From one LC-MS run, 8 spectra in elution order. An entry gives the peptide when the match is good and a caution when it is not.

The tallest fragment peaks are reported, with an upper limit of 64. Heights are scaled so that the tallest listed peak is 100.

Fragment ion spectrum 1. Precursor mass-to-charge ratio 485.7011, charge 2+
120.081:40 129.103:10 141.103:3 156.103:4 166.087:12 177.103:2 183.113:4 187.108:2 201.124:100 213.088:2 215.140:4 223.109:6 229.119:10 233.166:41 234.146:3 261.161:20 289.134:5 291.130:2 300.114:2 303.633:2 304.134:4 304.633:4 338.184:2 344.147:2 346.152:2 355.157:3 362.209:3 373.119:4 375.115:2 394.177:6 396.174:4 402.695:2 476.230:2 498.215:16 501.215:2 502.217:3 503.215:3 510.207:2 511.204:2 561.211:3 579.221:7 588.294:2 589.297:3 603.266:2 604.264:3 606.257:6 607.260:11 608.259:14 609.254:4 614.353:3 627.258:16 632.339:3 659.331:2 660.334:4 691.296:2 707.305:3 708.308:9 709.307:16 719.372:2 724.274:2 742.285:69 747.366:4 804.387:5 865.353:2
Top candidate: DIDEC[Carbamidomethyl]RY, 70%
Fragment ions:
120.081 40 n/a
129.103 10 n/a
141.103 3 n/a
156.103 4 n/a
166.087 12 n/a
177.103 2 n/a
183.113 4 n/a
187.108 2 n/a
201.124 100 a(2)
213.088 2 n/a
215.140 4 n/a
223.109 6 n/a
229.119 10 b(2)
233.166 41 n/a
234.146 3 n/a
261.161 20 n/a
289.134 5 n/a
291.130 2 n/a
300.114 2 n/a
303.633 2 n/a
304.134 4 n/a
304.633 4 n/a
338.184 2 y(2)
344.147 2 b(3)
346.152 2 n/a
355.157 3 n/a
362.209 3 n/a
373.119 4 n/a
375.115 2 n/a
394.177 6 n/a
396.174 4 n/a
402.695 2 n/a
476.230 2 n/a
498.215 16 y(3)
501.215 2 n/a
502.217 3 n/a
503.215 3 n/a
510.207 2 n/a
511.204 2 n/a
561.211 3 internal DEC[Carbamidomethyl]R
579.221 7 n/a
588.294 2 n/a
589.297 3 n/a
603.266 2 n/a
604.264 3 n/a
606.257 6 n/a
607.260 11 n/a
608.259 14 n/a
609.254 4 n/a
614.353 3 n/a
627.258 16 y(4)
632.339 3 n/a
659.331 2 n/a
660.334 4 n/a
691.296 2 n/a
707.305 3 n/a
708.308 9 n/a
709.307 16 n/a
719.372 2 n/a
724.274 2 y(5)-H2O
742.285 69 y(5)
747.366 4 n/a
804.387 5 n/a
865.353 2 n/a

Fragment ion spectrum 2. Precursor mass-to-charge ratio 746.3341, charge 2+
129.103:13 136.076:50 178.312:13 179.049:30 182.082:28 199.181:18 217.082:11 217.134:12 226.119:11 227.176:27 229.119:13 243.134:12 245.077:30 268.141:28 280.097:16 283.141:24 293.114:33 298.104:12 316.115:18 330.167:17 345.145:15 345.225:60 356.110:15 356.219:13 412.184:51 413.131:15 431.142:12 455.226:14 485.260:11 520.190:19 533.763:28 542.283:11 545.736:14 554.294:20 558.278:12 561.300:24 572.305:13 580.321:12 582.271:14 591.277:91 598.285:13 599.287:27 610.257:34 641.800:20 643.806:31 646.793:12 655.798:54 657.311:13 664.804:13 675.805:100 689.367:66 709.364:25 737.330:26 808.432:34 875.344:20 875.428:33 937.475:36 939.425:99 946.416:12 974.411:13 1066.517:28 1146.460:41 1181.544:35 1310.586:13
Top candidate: [Gln->pyro-Glu]-QRPSKEVEEDEY, 99%
Modifications: cyclisation to pyroglutamate on the N-terminus
Share of listed intensity explained: 33%
Fragment ions:
129.103 13 n/a
136.076 50 immonium Y
178.312 13 n/a
179.049 30 n/a
182.082 28 y(1)
199.181 18 n/a
217.082 11 n/a
217.134 12 n/a
226.119 11 n/a
227.176 27 n/a
229.119 13 n/a
243.134 12 n/a
245.077 30 n/a
268.141 28 b(2)
280.097 16 n/a
283.141 24 n/a
293.114 33 y(2)-H2O
298.104 12 n/a
316.115 18 n/a
330.167 17 n/a
345.145 15 n/a
345.225 60 n/a
356.110 15 n/a
356.219 13 n/a
412.184 51 n/a
413.131 15 n/a
431.142 12 n/a
455.226 14 n/a
485.260 11 n/a
520.190 19 n/a
533.763 28 b(9)^2+
542.283 11 n/a
545.736 14 n/a
554.294 20 n/a
558.278 12 n/a
561.300 24 n/a
572.305 13 n/a
580.321 12 b(5)
582.271 14 b(10)-H2O^2+
591.277 91 b(10)^2+
598.285 13 n/a
599.287 27 n/a
610.257 34 n/a
641.800 20 n/a
643.806 31 n/a
646.793 12 b(11)-H2O^2+
655.798 54 b(11)^2+
657.311 13 n/a
664.804 13 n/a
675.805 100 n/a
689.367 66 n/a
709.364 25 b(6)
737.330 26 prec-H2O^2+
808.432 34 b(7)
875.344 20 n/a
875.428 33 n/a
937.475 36 b(8)
939.425 99 n/a
946.416 12 n/a
974.411 13 n/a
1066.517 28 b(9)
1146.460 41 n/a
1181.544 35 b(10)
1310.586 13 b(11)

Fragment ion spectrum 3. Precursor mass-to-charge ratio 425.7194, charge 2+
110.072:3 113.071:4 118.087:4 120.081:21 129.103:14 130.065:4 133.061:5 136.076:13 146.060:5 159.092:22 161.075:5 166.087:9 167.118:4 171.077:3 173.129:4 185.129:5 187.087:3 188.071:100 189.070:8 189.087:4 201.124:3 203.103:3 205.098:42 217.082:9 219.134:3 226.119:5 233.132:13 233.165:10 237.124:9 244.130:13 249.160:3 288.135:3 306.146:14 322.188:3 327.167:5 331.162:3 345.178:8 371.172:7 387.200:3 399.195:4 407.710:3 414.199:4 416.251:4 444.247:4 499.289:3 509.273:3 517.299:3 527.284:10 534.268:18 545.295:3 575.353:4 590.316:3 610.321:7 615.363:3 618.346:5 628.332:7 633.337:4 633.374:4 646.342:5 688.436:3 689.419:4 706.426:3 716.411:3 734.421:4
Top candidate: KDSITTW, 90%
Modifications: none
Share of listed intensity explained: 29%
Fragment ions:
110.072 3 n/a
113.071 4 n/a
118.087 4 n/a
120.081 21 n/a
129.103 14 n/a
130.065 4 n/a
133.061 5 n/a
136.076 13 n/a
146.060 5 n/a
159.092 22 immonium W
161.075 5 n/a
166.087 9 n/a
167.118 4 n/a
171.077 3 n/a
173.129 4 n/a
185.129 5 n/a
187.087 3 y(1)-H2O
188.071 100 n/a
189.070 8 n/a
189.087 4 n/a
201.124 3 n/a
203.103 3 n/a
205.098 42 y(1)
217.082 9 n/a
219.134 3 n/a
226.119 5 b(2)-H2O
233.132 13 n/a
233.165 10 n/a
237.124 9 n/a
244.130 13 b(2)
249.160 3 n/a
288.135 3 y(2)-H2O
306.146 14 y(2)
322.188 3 n/a
327.167 5 n/a
331.162 3 b(3)
345.178 8 n/a
371.172 7 n/a
387.200 3 n/a
399.195 4 n/a
407.710 3 n/a
414.199 4 n/a
416.251 4 a(4)
444.247 4 b(4)
499.289 3 n/a
509.273 3 n/a
517.299 3 a(5)
527.284 10 b(5)-H2O
534.268 18 n/a
545.295 3 b(5)
575.353 4 n/a
590.316 3 n/a
610.321 7 n/a
615.363 3 n/a
618.346 5 a(6)
628.332 7 b(6)-H2O
633.337 4 n/a
633.374 4 n/a
646.342 5 b(6)
688.436 3 n/a
689.419 4 n/a
706.426 3 n/a
716.411 3 n/a
734.421 4 n/a

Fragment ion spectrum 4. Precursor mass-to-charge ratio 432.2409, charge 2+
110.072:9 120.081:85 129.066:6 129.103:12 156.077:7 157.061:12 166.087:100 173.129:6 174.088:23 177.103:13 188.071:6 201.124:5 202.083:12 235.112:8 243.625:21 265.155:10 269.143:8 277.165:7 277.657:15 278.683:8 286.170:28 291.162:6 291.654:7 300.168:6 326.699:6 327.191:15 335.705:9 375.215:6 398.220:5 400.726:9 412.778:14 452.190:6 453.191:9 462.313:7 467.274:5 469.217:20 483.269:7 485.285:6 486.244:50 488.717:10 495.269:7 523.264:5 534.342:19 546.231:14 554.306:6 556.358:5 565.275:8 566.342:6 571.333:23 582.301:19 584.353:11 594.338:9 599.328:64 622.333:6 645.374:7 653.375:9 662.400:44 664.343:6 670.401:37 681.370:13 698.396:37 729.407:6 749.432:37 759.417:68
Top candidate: NSQRLVF, 95%
Modifications: none
Share of listed intensity explained: 61%
Fragment ions:
110.072 9 n/a
120.081 85 immonium F
129.066 6 n/a
129.103 12 n/a
156.077 7 n/a
157.061 12 n/a
166.087 100 y(1)
173.129 6 n/a
174.088 23 a(2)
177.103 13 n/a
188.071 6 n/a
201.124 5 n/a
202.083 12 b(2)
235.112 8 b(4)-NH3^2+
243.625 21 b(4)^2+
265.155 10 y(2)
269.143 8 n/a
277.165 7 n/a
277.657 15 n/a
278.683 8 n/a
286.170 28 n/a
291.162 6 b(5)-H2O^2+
291.654 7 b(5)-NH3^2+
300.168 6 b(5)^2+
326.699 6 n/a
327.191 15 n/a
335.705 9 n/a
375.215 6 n/a
398.220 5 n/a
400.726 9 n/a
412.778 14 n/a
452.190 6 n/a
453.191 9 n/a
462.313 7 n/a
467.274 5 n/a
469.217 20 b(4)-NH3
483.269 7 n/a
485.285 6 internal SQRL
486.244 50 b(4)
488.717 10 n/a
495.269 7 n/a
523.264 5 n/a
534.342 19 y(4)
546.231 14 n/a
554.306 6 n/a
556.358 5 n/a
565.275 8 n/a
566.342 6 n/a
571.333 23 a(5)
582.301 19 b(5)-NH3
584.353 11 n/a
594.338 9 n/a
599.328 64 b(5)
622.333 6 n/a
645.374 7 y(5)-NH3
653.375 9 n/a
662.400 44 y(5)
664.343 6 n/a
670.401 37 a(6)
681.370 13 b(6)-NH3
698.396 37 b(6)
729.407 6 n/a
749.432 37 y(6)
759.417 68 n/a

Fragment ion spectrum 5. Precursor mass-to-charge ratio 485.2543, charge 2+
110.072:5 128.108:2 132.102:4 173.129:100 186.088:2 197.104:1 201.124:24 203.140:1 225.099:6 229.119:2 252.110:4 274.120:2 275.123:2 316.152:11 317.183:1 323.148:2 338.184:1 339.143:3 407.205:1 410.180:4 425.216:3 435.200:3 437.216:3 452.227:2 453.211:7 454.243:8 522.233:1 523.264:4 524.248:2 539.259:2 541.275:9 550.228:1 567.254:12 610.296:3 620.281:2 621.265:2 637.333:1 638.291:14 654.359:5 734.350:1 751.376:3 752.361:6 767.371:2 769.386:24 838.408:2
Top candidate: SLDHNLSAL, 45% / SDLHNLSAL, 30%
Fragment ions (best match):
110.072 5 immonium H
128.108 2 n/a
132.102 4 y(1)
173.129 100 a(2)
186.088 2 n/a
197.104 1 n/a
201.124 24 b(2)
203.140 1 y(2)
225.099 6 n/a
229.119 2 internal LD
252.110 4 internal HN
274.120 2 n/a
275.123 2 b(5)-H2O^2+
316.152 11 b(3)
317.183 1 n/a
323.148 2 n/a
338.184 1 n/a
339.143 3 n/a
407.205 1 n/a
410.180 4 n/a
425.216 3 a(4)
435.200 3 b(4)-H2O
437.216 3 n/a
452.227 2 internal HNLS
453.211 7 b(4)
454.243 8 n/a
522.233 1 n/a
523.264 4 n/a
524.248 2 n/a
539.259 2 a(5)
541.275 9 n/a
550.228 1 b(5)-NH3
567.254 12 b(5)
610.296 3 n/a
620.281 2 n/a
621.265 2 n/a
637.333 1 y(6)-NH3
638.291 14 n/a
654.359 5 y(6)
734.350 1 n/a
751.376 3 y(7)-H2O
752.361 6 y(7)-NH3
767.371 2 b(7)
769.386 24 y(7)
838.408 2 b(8)

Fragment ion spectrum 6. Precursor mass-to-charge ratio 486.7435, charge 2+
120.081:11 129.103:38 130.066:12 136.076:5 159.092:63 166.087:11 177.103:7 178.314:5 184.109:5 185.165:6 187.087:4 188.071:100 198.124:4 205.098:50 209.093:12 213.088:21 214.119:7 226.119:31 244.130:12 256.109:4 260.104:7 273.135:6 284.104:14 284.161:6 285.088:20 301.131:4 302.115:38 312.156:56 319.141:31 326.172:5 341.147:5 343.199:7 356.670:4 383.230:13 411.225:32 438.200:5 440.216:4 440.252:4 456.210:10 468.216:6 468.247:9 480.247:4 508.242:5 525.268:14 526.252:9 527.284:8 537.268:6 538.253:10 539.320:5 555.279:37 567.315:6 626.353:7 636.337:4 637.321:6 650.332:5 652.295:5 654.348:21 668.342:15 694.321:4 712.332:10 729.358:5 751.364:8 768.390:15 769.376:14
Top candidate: DKPDVVNW, 95%
Modifications: none
Share of listed intensity explained: 54%
Fragment ions:
120.081 11 n/a
129.103 38 n/a
130.066 12 n/a
136.076 5 n/a
159.092 63 immonium W
166.087 11 n/a
177.103 7 n/a
178.314 5 n/a
184.109 5 n/a
185.165 6 n/a
187.087 4 y(1)-H2O
188.071 100 n/a
198.124 4 n/a
205.098 50 y(1)
209.093 12 n/a
213.088 21 n/a
214.119 7 n/a
226.119 31 b(2)-H2O
244.130 12 b(2)
256.109 4 n/a
260.104 7 n/a
273.135 6 n/a
284.104 14 n/a
284.161 6 n/a
285.088 20 n/a
301.131 4 y(2)-H2O
302.115 38 y(2)-NH3
312.156 56 internal PDV
319.141 31 y(2)
326.172 5 n/a
341.147 5 n/a
343.199 7 n/a
356.670 4 n/a
383.230 13 n/a
411.225 32 internal PDVV
438.200 5 b(4)-H2O
440.216 4 n/a
440.252 4 internal KPDV
456.210 10 b(4)
468.216 6 n/a
468.247 9 n/a
480.247 4 n/a
508.242 5 n/a
525.268 14 internal PDVVN
526.252 9 n/a
527.284 8 a(5)
537.268 6 b(5)-H2O
538.253 10 b(5)-NH3
539.320 5 n/a
555.279 37 b(5)
567.315 6 n/a
626.353 7 a(6)
636.337 4 b(6)-H2O
637.321 6 b(6)-NH3
650.332 5 n/a
652.295 5 n/a
654.348 21 b(6)
668.342 15 n/a
694.321 4 n/a
712.332 10 y(6)-NH3
729.358 5 y(6)
751.364 8 b(7)-NH3
768.390 15 b(7)
769.376 14 n/a

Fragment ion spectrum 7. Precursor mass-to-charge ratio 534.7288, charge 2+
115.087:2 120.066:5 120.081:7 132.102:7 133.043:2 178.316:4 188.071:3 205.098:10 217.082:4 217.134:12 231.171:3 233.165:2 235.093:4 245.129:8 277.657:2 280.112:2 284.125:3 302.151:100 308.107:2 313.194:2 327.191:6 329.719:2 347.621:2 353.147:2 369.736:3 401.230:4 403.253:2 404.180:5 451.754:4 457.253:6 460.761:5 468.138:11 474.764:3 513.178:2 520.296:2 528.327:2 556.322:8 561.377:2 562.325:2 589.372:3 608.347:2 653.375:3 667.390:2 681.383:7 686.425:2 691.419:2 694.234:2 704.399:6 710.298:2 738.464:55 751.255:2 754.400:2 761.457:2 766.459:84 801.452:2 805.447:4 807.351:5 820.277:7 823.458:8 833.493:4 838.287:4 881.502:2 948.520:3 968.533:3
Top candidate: C[Carbamidomethyl]FC[Carbamidomethyl]PEGSVL, 90%
Modifications: carbamidomethylation on C1 and carbamidomethylation on C3
Share of listed intensity explained: 10%
Fragment ions:
115.087 2 n/a
120.066 5 n/a
120.081 7 immonium F
132.102 7 y(1)
133.043 2 a(1)
178.316 4 n/a
188.071 3 n/a
205.098 10 n/a
217.082 4 n/a
217.134 12 n/a
231.171 3 y(2)
233.165 2 n/a
235.093 4 n/a
245.129 8 n/a
277.657 2 n/a
280.112 2 a(2)
284.125 3 n/a
302.151 100 n/a
308.107 2 b(2)
313.194 2 n/a
327.191 6 n/a
329.719 2 n/a
347.621 2 n/a
353.147 2 n/a
369.736 3 n/a
401.230 4 n/a
403.253 2 n/a
404.180 5 n/a
451.754 4 n/a
457.253 6 n/a
460.761 5 n/a
468.138 11 b(3)
474.764 3 n/a
513.178 2 n/a
520.296 2 n/a
528.327 2 n/a
556.322 8 n/a
561.377 2 n/a
562.325 2 n/a
589.372 3 n/a
608.347 2 n/a
653.375 3 n/a
667.390 2 n/a
681.383 7 n/a
686.425 2 n/a
691.419 2 n/a
694.234 2 b(5)
704.399 6 n/a
710.298 2 n/a
738.464 55 n/a
751.255 2 b(6)
754.400 2 n/a
761.457 2 n/a
766.459 84 n/a
801.452 2 n/a
805.447 4 n/a
807.351 5 n/a
820.277 7 b(7)-H2O
823.458 8 n/a
833.493 4 n/a
838.287 4 b(7)
881.502 2 n/a
948.520 3 n/a
968.533 3 n/a

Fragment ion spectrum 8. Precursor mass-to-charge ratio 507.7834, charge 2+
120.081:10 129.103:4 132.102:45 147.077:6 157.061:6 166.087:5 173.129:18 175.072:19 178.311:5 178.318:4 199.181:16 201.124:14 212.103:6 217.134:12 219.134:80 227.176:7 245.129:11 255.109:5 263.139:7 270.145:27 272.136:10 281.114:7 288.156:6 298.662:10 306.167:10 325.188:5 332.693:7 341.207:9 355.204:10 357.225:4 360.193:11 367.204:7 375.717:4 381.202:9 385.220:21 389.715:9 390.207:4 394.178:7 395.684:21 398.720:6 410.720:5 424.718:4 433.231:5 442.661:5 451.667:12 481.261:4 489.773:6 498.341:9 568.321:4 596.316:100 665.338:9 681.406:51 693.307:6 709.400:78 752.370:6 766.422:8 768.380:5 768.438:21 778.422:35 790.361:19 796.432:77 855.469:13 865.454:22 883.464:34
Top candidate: DRLPNLSSL, 95%
Modifications: none
Share of listed intensity explained: 70%
Fragment ions:
120.081 10 n/a
129.103 4 n/a
132.102 45 y(1)
147.077 6 internal SS-CO
157.061 6 internal SS-H2O
166.087 5 n/a
173.129 18 n/a
175.072 19 internal SS
178.311 5 n/a
178.318 4 n/a
199.181 16 n/a
201.124 14 y(2)-H2O
212.103 6 internal PN
217.134 12 n/a
219.134 80 y(2)
227.176 7 n/a
245.129 11 n/a
255.109 5 b(2)-NH3
263.139 7 n/a
270.145 27 n/a
272.136 10 b(2)
281.114 7 n/a
288.156 6 y(3)-H2O
298.662 10 b(5)^2+
306.167 10 y(3)
325.188 5 internal LPN
332.693 7 n/a
341.207 9 n/a
355.204 10 b(6)^2+
357.225 4 a(3)
360.193 11 n/a
367.204 7 n/a
375.717 4 n/a
381.202 9 n/a
385.220 21 b(3)
389.715 9 b(7)-H2O^2+
390.207 4 b(7)-NH3^2+
394.178 7 n/a
395.684 21 n/a
398.720 6 b(7)^2+
410.720 5 n/a
424.718 4 n/a
433.231 5 b(8)-H2O^2+
442.661 5 n/a
451.667 12 n/a
481.261 4 n/a
489.773 6 n/a
498.341 9 n/a
568.321 4 a(5)
596.316 100 b(5)
665.338 9 n/a
681.406 51 a(6)
693.307 6 n/a
709.400 78 b(6)
752.370 6 n/a
766.422 8 n/a
768.380 5 n/a
768.438 21 a(7)
778.422 35 b(7)-H2O
790.361 19 n/a
796.432 77 b(7)
855.469 13 a(8)
865.454 22 b(8)-H2O
883.464 34 b(8)

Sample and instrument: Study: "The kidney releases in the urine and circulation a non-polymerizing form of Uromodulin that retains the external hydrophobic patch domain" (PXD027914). Organism: Homo sapiens. The sample: method: Orbitrap Fusion Lumos, chymotrypsin digest, EThcD. The protein sample was treated with chymotrypsin for digestion. The fragments were produced by HCD.